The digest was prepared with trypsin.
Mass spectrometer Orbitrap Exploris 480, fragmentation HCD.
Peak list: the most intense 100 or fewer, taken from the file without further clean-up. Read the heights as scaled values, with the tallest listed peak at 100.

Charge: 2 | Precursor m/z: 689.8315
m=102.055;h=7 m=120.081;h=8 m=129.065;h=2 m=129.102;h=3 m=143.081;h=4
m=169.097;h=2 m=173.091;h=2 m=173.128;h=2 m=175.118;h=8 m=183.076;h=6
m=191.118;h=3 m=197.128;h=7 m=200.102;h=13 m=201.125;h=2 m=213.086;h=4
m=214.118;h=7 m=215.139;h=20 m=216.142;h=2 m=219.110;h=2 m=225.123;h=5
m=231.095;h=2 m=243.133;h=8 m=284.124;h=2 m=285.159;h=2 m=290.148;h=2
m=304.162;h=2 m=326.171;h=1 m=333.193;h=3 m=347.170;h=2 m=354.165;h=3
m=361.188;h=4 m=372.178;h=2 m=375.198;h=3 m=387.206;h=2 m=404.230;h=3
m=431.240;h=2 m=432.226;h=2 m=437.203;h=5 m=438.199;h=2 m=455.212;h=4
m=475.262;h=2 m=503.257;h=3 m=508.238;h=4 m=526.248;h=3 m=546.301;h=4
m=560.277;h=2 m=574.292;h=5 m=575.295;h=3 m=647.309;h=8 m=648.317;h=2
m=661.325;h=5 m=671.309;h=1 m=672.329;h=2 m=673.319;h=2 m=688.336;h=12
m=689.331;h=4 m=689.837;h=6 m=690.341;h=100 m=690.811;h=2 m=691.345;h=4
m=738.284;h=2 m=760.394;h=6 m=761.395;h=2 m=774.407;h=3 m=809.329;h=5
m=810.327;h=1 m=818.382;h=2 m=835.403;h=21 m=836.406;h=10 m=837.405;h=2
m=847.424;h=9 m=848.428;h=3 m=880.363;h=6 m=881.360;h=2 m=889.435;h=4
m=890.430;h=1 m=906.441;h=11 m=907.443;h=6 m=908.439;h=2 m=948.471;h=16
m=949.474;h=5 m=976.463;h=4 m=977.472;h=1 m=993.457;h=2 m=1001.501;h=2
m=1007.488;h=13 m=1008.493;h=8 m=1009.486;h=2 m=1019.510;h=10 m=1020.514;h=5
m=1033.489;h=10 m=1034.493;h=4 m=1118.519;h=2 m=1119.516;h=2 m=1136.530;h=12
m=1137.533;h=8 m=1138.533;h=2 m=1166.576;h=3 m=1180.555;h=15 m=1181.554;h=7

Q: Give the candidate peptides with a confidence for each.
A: EIETAFNAQAER
Confidence: near certain

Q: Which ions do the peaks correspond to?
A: 175.118: y1+, 304.162: y2+, 375.198: y3+, 503.257: y4+, 574.292: y5+, 835.403: y7+, 906.441: y8+, 1007.488: y9+, 1136.530: y10+, 243.133: b2+, 372.178: b3+, 671.309: y6-NH3+, 818.382: y7-NH3+, 1118.519: y10-H2O+, 225.123: b2-H2O+, 354.165: b3-H2O+, 455.212: b4-H2O+, 526.248: b5-H2O+, 673.319: b6-H2O+, 102.055: a1+, 215.139: a2+, 689.837: p++, 120.081: Imm-F, 216.142: a2+ iso1, 575.295: y5+ iso1, 836.406: y7+ iso1, 837.405: y7+ iso2, 907.443: y8+ iso1, 908.439: y8+ iso2, 1008.493: y9+ iso1, 1119.516: y10-H2O+ iso1, 1137.533: y10+ iso1, 1138.533: y10+ iso2
Probably mixed in: AAAFATSLSEGQAR, charge 2, m/z 690.35; its peaks: 143.081: b2+, 214.118: b3+, 361.188: b4+, 432.226: b5+, 560.277: y5+, 647.309: y6+, 760.394: y7+, 847.424: y8+, 948.471: y9+, 1019.510: y10+, 1166.576: y11+